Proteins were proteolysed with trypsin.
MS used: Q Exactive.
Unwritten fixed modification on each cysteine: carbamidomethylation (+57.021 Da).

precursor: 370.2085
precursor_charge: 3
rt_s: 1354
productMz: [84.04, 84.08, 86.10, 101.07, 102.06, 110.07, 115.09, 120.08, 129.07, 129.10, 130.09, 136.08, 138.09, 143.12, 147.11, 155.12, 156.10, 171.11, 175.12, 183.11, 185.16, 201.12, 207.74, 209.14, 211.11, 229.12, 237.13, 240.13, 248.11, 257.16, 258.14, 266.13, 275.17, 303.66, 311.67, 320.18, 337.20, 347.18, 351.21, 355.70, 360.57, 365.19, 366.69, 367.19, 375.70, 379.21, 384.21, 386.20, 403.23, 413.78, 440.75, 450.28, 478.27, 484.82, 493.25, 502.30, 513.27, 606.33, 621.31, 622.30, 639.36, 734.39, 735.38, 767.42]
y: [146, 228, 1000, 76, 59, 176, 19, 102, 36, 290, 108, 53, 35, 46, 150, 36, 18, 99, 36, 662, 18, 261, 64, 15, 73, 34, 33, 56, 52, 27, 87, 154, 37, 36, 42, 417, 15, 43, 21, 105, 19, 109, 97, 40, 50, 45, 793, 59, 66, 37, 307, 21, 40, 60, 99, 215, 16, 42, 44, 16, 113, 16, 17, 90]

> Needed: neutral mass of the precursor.
In daltons, 1107.604, from (m/z − 1.00728) × 3.

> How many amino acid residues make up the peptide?
It contains 10 residues.

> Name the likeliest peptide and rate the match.
EVLGAHVQQK - 99%

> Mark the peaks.
mz,ion
84.04,imm E-H2O
84.08,imm K-NH3
86.10,imm L/I
101.07,imm Q
102.06,a1+
110.07,imm H
129.07,GA internal
129.10,y1-H2O+
130.09,y1-NH3+
138.09,y2++
143.12,LG-CO internal
147.11,y1+
171.11,LG internal
201.12,a2+
209.14,HV-CO internal
211.11,b2-H2O+
229.12,b2+
237.13,HV internal
257.16,y2-H2O+
258.14,y2-NH3+
266.13,GAH internal
275.17,y2+
311.67,y5-NH3++
320.18,y5++
355.70,y6++
365.19,HVQ internal
375.70,y7-NH3++
379.21,LGAH internal
384.21,y7++
386.20,y3-NH3+
403.23,y3+
440.75,y8++
493.25,HVQQ internal
502.30,y4+
639.36,y5+
767.42,y7+

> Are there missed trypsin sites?
Missed sites: 0.

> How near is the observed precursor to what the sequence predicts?
The computed m/z is 370.2085; the error is therefore 0.0 ppm.